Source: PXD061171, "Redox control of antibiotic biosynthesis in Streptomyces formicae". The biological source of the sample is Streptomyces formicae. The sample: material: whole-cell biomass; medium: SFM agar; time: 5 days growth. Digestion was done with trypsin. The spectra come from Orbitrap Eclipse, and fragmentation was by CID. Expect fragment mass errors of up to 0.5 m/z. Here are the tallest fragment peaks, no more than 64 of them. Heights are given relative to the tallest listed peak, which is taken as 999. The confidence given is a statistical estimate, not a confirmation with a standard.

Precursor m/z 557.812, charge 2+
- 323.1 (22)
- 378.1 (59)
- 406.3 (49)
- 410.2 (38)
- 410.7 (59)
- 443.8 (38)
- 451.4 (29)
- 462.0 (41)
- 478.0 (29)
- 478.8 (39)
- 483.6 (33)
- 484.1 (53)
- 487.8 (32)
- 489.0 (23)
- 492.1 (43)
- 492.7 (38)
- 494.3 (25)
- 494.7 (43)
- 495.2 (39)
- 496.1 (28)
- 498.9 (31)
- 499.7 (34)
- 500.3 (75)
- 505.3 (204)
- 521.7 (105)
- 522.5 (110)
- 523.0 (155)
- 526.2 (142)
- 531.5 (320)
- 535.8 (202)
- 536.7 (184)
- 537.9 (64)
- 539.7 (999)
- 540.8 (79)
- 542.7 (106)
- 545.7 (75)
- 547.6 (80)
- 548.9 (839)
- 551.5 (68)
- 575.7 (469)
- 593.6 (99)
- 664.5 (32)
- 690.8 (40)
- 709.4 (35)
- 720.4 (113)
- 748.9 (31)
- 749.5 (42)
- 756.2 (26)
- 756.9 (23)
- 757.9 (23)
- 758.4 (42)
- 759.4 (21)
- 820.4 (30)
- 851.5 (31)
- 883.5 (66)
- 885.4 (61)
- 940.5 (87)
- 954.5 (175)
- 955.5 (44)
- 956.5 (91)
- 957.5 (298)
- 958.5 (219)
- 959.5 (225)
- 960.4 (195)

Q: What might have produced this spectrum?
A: [+304.2071]-TGTGVYGR
How sure: firm
Not ruled out: none found

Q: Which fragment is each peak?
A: 548.9 (prec-H2O++); 720.4 (b5); 940.5 (b7); 883.5 (b6); 406.3 (b1); 709.4 (y7); 494.3 (y4)

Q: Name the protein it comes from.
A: Beta-lactamase (KY5_7896c, A0A291QN41), residues 259 to 266.

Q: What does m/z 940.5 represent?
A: m/z 940.5 is b7: the first 7 residues (TGTGVYG), charge 1+.

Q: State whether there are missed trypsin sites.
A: Count: 0.

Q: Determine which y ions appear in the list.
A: y4 and y7.